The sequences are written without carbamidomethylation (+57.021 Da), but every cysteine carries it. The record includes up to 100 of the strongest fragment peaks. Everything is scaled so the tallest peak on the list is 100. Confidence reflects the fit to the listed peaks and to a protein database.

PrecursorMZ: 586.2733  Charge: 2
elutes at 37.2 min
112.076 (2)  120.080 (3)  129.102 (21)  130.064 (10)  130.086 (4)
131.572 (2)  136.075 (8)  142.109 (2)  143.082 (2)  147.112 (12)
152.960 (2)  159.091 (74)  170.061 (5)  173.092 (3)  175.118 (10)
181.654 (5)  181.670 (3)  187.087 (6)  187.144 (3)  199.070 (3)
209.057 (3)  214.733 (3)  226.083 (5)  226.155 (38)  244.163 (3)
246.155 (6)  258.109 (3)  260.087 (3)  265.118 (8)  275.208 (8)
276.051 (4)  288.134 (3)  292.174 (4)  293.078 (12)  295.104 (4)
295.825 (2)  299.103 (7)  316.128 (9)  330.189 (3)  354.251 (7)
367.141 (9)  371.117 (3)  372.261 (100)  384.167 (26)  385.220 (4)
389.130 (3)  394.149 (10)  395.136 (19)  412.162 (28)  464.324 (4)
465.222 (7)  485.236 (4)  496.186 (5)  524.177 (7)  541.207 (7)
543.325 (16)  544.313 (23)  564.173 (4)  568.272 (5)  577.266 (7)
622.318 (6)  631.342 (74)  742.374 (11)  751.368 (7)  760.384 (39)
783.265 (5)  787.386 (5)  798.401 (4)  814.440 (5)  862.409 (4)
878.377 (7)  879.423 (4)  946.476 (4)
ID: [Gln->pyro-Glu]-QNWESGDPKK [99%]
Mods: cyclisation to pyroglutamate on the N-terminus | Formula: C51H74N14O18 | Mass error: +1.3 ppm | Bond coverage: 7 of 9 | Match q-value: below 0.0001 | From protein: ATP synthase subunit alpha (atpA, P9WPU7) | Protein's organism: Mycobacterium tuberculosis | Measured neutral mass: 1170.532 Da | Residues whose order the peaks leave open: Q1-N2, G6-D7
Ions assigned: 129.10: y1-H2O, 130.09: y1-NH3, 147.11: y1, 159.09: imm W, 209.06: b2-NH3, 226.08: b2, 226.16: internal PK, 260.09: internal SGD, 275.21: y2, 288.13: internal WE-CO, 316.13: internal WE, 354.25: y3-H2O, 372.26: y3, 384.17: a3, 389.13: internal ESGD, 394.15: b3-H2O, 395.14: b3-NH3, 412.16: b3, 465.22: y8-NH3^2, 524.18: b4-NH3, 541.21: b4, 544.31: y5, 577.27: precursor-H2O^2, 631.34: y6, 742.37: y7-H2O, 760.38: y7, 783.27: b7-NH3, 946.48: y8

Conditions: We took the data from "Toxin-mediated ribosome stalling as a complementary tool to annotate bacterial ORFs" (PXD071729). organism=Mycobacterium tuberculosis H37Rv. The proteins were cleaved with trypsin. Data acquired on Orbitrap Eclipse.